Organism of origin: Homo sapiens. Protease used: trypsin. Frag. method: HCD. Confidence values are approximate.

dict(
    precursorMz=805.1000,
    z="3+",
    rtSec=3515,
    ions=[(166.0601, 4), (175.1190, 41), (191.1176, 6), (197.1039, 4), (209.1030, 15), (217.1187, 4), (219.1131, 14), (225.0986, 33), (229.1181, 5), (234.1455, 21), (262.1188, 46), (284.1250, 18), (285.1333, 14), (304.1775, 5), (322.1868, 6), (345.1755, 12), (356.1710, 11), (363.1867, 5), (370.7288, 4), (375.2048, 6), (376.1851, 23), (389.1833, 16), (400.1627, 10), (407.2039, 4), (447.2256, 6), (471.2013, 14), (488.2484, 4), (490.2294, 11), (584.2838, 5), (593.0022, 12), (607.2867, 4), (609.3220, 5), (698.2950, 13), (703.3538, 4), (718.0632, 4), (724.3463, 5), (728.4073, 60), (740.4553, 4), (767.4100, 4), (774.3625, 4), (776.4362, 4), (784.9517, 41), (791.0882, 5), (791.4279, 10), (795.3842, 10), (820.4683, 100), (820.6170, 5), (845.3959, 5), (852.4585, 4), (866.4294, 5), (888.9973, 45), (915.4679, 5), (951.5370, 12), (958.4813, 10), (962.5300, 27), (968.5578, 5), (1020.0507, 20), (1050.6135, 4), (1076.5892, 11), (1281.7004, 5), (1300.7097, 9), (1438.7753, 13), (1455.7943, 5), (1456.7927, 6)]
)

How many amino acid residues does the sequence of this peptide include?
20 residues long.

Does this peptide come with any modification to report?
Yep: carbamylation on the N-terminus.

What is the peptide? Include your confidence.
(carb)-AFLDFHALPYQVVEVNPVRR
ID confidence: very strong
Competing matches: none close

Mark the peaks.
ion	m/z
y1	175.1190
HA internal	209.1030
LD internal	229.1181
b2	262.1188
FH internal	285.1333
HAL internal	322.1868
FHA internal	356.1710
y6^2	370.7288
b3	375.2048
FLD internal	376.1851
PYQ internal	389.1833
DFH internal	400.1627
DFHA internal	471.2013
PYQV internal	488.2484
b4	490.2294
y18^3	718.0632
y12^2	728.4073
y6	740.4553
b6	774.3625
y13-NH3^2	776.4362
y13^2	784.9517
y14^2	820.4683
b7	845.3959
y7-NH3	852.4585
y15^2	888.9973
y8-NH3	951.5370
b8	958.4813
y16^2	962.5300
y8	968.5578
y17^2	1020.0507
y9-NH3	1050.6135
y18^2	1076.5892
y12-NH3	1438.7753
y12	1455.7943
y12 isotope	1456.7927